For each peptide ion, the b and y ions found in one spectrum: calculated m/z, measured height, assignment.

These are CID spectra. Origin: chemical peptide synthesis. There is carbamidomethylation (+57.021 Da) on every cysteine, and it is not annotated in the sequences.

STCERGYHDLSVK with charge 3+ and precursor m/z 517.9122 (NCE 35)
147.113 20 y1+
189.087 40 b2+
246.181 10 y2+
333.213 20 y3+
349.695 60 y6++
431.227 10 y7++
446.297 100 y4+
459.738 30 y8++
478.160 20 b4+
496.206 180 b8++
537.788 90 y9++
553.720 140 b9++
561.324 120 y5+
602.309 110 y10++
610.262 130 b10++
634.261 10 b5+
653.778 250 b11++
682.325 999 y11++
691.283 10 b6+
698.383 50 y6+
703.312 200 b12++
732.849 80 y12++
854.346 50 b7+
918.468 30 y8+

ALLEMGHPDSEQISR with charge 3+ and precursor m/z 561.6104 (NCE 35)
185.128 40 b2+
298.213 30 b3+
427.255 20 b4+
466.228 20 y8++
503.294 20 y4+
628.788 80 y11++
693.309 190 y12++
749.851 999 y13++
752.376 20 b7+
931.448 20 y8+

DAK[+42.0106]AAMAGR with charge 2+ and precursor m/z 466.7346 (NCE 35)
175.119 20 y1+
187.071 30 b2+
232.140 130 y2+
303.178 200 y3+
357.177 729 b3+
373.703 719 y7++
409.221 50 y8++
428.214 330 b4+
434.218 300 y4+
499.251 200 b5+
505.255 509 y5+
576.292 999 y6+
630.292 110 b6+
701.329 120 b7+
746.398 170 y7+
758.350 20 b8+